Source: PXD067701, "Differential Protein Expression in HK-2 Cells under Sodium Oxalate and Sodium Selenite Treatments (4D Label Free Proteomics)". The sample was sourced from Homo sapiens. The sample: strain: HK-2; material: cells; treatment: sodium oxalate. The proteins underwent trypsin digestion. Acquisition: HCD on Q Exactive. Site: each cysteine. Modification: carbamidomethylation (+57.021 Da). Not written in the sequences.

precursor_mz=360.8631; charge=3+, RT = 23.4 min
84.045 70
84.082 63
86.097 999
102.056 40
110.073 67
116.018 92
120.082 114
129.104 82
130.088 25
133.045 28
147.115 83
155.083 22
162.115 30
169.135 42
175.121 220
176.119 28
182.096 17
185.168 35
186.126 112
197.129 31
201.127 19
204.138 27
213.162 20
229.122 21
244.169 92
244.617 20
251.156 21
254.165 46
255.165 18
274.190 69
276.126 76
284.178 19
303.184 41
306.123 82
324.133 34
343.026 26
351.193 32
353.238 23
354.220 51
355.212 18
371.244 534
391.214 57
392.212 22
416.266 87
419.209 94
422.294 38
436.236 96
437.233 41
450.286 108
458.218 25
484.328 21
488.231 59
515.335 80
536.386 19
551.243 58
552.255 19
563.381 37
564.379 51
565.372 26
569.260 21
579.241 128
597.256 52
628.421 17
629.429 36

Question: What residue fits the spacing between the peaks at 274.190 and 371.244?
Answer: Spacing 97.054 -> proline (P), residue mass 97.053.

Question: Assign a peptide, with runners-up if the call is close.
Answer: EGHLCLPVR
ID confidence: 0.98
Could also be: none close

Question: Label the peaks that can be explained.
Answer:
m/z 84.045: imm(E-H2O)
m/z 86.097: imm(L/I)
m/z 102.056: a1
m/z 110.073: imm(H)
m/z 133.045: imm(C(cam))
m/z 169.135: internal PV-CO
m/z 175.121: y1
m/z 186.126: y3++
m/z 197.129: internal PV
m/z 274.190: y2
m/z 306.123: b3-H2O
m/z 324.133: b3
m/z 354.220: y3-NH3
m/z 371.244: y3
m/z 419.209: b4-H2O
m/z 484.328: y4
m/z 569.260: a5
m/z 579.241: b5-H2O
m/z 597.256: b5

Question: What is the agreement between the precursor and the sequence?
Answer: From the calculated m/z, 360.8588, an error of +11.9 ppm follows.

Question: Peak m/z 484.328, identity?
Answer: At m/z 484.328 the ion is y4, which denotes the last 4 residues (LPVR), charge 1+.